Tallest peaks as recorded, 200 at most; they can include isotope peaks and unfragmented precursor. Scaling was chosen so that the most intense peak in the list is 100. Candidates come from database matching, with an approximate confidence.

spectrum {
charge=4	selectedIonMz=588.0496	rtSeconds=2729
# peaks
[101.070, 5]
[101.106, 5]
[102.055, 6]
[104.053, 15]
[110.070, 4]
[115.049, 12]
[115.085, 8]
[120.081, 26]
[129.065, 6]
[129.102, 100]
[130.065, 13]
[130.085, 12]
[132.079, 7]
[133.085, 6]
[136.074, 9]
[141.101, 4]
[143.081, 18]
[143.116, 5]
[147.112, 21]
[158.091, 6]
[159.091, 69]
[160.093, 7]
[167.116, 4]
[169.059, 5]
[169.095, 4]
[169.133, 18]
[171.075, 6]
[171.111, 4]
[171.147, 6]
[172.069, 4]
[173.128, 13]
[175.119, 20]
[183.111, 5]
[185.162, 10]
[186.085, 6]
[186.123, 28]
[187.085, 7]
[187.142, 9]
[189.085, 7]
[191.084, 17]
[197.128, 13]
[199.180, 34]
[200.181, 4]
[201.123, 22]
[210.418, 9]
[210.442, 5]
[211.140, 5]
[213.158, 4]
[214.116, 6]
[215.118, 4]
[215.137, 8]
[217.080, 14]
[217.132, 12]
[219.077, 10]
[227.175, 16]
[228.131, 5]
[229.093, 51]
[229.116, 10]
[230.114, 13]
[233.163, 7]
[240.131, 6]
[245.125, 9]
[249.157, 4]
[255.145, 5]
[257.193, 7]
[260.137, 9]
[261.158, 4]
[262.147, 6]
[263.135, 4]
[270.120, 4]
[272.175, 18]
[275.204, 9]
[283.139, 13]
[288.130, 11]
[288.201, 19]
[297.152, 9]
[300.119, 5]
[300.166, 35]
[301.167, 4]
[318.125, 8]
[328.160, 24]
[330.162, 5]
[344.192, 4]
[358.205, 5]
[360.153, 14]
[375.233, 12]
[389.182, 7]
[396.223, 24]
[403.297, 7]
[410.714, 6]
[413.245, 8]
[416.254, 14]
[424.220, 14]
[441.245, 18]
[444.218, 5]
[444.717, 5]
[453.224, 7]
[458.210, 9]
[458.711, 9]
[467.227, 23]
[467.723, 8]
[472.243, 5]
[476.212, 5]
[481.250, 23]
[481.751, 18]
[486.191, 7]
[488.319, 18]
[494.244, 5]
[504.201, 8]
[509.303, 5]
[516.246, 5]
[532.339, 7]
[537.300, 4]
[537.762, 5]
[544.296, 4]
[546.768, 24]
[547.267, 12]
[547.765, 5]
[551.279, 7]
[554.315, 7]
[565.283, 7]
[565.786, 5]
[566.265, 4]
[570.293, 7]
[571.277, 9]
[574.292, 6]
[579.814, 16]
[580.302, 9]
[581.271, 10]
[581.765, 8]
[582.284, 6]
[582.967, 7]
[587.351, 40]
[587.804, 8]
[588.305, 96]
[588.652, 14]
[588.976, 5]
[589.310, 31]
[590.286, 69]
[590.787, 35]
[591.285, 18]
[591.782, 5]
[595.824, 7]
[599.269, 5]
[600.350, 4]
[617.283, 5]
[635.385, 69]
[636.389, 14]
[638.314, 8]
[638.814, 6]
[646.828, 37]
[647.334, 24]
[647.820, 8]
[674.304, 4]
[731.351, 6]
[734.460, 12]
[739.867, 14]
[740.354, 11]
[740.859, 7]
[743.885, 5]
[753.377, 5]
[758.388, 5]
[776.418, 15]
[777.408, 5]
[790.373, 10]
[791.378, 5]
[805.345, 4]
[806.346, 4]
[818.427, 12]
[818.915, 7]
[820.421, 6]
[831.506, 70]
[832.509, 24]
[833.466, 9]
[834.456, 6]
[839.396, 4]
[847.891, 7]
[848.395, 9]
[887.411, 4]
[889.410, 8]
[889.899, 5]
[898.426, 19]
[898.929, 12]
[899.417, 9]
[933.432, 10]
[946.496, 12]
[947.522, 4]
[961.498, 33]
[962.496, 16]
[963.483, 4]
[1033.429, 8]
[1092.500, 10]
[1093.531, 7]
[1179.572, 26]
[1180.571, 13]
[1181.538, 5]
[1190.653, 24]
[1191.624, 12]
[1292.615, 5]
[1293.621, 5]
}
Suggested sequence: GGNVLITDTWISMGQEDEKKK (almost certain, 99%)
Modifications: none
Elemental formula: C101H165N27O35S
Calculated monoisotopic mass: 2348.1682 Da
Mass error: +0.5 ppm
Bonds covered: 16 of 20
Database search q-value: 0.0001
Residues whose order the peaks leave open: D8-T9, G14-Q15, E16-D17
Peak annotations: y(1)-18 (129.102) | immonium W (159.091) | y(10)^2+ (590.286) | b(3) (229.093) | y(11)^2+ (646.828) | a(4) (300.166) | y(10)^2+ iso1 (590.787) | y(8) (961.498) | y(10) (1179.572) | b(4) (328.160) | y(9)^2+ (546.768) | y(11)^2+ iso1 (647.334) | y(8)^2+ (481.250) | y(1) (147.112) | y(15)^2+ (898.426) | b(5) (441.245) | y(8)^2+ iso1 (481.751) | y(10)^2+ iso2 (591.285) | y(8) iso1 (962.496) | y(6) (776.418) | immonium M (104.053) | b(5)-17 (424.220) | y(12)^2+ (739.867) | y(10) iso1 (1180.571) | y(9)^2+ iso1 (547.267) | y(15)^2+ iso1 (898.929) | b(2) (115.049) | y(1)-17 (130.085) | y(10)-18^2+ (581.271) | y(14)^2+ iso1 (848.395) | y(2) (275.204) | y(11)-17^2+ (638.314) | y(15)-18^2+ (889.410) | y(10)-17^2+ (581.765) | y(3) (403.297) | b(20)-17^2+ (1093.531) | y(14)^2+ (847.891) | immonium W iso1 (160.093) | int(ISMG) (389.182) | y(4) (532.339) | y(11)-17^2+ iso1 (638.814) | y(12)-17^2+ (731.351) | immonium E (102.055) | immonium Q (101.070) | y(7)-17^2+ (444.218) | int(DTWI) (516.246) | y(8)-18^2+ (472.243) | y(6)-18 (758.388) | y(9)-18^2+ (537.762) | int(ITD) (330.162) | b(8)-17 (753.377) | y(10)^2+ iso3 (591.782) | y(15)-17^2+ (889.899) | y(9)^2+ iso2 (547.765) | immonium K (101.106) | y(7)-17^2+ iso1 (444.717) | a(4) iso1 (301.167) | y(14)-17^2+ (839.396) | b(6)-17 (537.300)

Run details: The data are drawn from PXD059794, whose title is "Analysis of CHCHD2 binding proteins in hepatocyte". Biological source: Mus musculus. Enzymatic digestion was performed using trypsin. Instrument for these spectra: Q Exactive HF.